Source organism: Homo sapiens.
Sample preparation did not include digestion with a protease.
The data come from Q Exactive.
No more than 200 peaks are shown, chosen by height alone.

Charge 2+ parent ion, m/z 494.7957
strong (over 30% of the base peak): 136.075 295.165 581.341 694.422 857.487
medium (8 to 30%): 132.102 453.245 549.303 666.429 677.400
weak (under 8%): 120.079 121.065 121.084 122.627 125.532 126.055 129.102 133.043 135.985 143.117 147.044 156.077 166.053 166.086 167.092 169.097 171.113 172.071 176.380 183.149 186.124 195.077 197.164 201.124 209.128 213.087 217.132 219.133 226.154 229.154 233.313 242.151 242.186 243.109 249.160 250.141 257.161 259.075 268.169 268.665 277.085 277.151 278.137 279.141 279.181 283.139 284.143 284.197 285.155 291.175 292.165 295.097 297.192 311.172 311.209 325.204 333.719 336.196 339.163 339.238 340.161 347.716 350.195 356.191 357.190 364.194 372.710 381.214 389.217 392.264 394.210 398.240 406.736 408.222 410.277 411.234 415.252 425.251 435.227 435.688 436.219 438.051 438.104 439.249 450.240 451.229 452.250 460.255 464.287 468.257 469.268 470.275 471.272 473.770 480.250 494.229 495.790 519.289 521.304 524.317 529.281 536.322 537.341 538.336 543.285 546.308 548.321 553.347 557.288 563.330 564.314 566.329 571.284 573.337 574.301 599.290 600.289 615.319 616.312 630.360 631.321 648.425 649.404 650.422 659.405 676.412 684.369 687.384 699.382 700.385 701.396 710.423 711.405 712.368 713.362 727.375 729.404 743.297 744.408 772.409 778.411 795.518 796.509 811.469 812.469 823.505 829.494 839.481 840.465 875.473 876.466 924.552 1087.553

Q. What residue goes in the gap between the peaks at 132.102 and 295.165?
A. The spacing comes out at 163.063. That corresponds to tyrosine (Y), residue mass 163.063.

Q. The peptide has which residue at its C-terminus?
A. Leucine or isoleucine, written L/I.

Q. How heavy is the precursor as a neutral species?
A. First m/z − 1.00728, then × 2: 987.577 Da.

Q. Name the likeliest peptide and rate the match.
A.
1. KPANGILYL (confident)

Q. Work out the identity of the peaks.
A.
y1	132.102
immonium Y	136.075
int GI-CO	143.117
int PA	169.097
int GI	171.113
int NG	172.071
b2-NH3	209.128
b2	226.154
int ANG	243.109
b3-H2O	279.181
int PAN	283.139
int PAN isotope	284.143
int GIL	284.197
int NGI	285.155
b6²⁺	291.175
y2	295.165
b3	297.192
int PANG	340.161
b7²⁺	347.716
int ANGI	356.191
b4-NH3	394.210
int NGIL	398.240
b4	411.234
b5-NH3	451.229
int PANGI	453.245
b5	468.257
a6	553.347
b6-H2O	563.330
b6-NH3	564.314
int PANGIL	566.329
b6	581.341
a7	666.429
b7-H2O	676.412
b7-NH3	677.400
b7	694.422
a8	829.494
b8-H2O	839.481
b8-NH3	840.465
b8	857.487

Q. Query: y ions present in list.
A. y1 and y2.

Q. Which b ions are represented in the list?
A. b2, b3, b4, b5, b6, b7 and b8.